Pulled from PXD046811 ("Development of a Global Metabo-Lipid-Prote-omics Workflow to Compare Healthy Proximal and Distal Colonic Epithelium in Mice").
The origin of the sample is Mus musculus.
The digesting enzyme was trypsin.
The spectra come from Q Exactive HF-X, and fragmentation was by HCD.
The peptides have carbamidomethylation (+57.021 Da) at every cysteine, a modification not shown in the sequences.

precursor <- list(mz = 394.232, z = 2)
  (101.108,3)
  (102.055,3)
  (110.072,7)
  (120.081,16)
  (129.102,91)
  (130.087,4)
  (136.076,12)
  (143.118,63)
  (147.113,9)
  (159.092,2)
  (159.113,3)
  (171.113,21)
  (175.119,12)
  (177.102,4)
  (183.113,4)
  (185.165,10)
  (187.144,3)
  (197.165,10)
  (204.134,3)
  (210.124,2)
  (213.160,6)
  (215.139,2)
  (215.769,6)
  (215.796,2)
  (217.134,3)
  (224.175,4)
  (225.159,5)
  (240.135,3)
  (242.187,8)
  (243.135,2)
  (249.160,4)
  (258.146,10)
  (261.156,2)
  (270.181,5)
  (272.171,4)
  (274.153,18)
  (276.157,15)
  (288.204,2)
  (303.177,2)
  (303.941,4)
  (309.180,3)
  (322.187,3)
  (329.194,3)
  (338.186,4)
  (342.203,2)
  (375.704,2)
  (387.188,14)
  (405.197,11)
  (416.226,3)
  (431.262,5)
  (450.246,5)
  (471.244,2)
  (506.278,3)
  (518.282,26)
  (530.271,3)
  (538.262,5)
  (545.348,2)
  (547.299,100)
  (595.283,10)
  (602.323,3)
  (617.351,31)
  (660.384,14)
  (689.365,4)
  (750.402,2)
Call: GLVIEEK, probability 0.98
Elemental formula: C35H62N8O12
Calculated monoisotopic mass: 786.4487 Da
Bond coverage: 5 of 6
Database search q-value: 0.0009
Source protein: Phosphopantothenate--cysteine ligase (Ppcs, Q8VDG5)
Organism: Mus musculus
Neutral mass: 786.449 Da
Fragment ions:
- Imm-K, 101.108
- Imm-E, 102.055
- y1-18, 129.102
- y1-17, 130.087
- a2, 143.118
- y1, 147.113
- b2, 171.113
- a3, 242.187
- y2-18, 258.146
- b3, 270.181
- y2, 276.157
- y5^2, 309.180
- int. VIE, 342.203
- y3-18, 387.188
- y3, 405.197
- int. VIEE, 471.244
- y4, 518.282
- y5, 617.351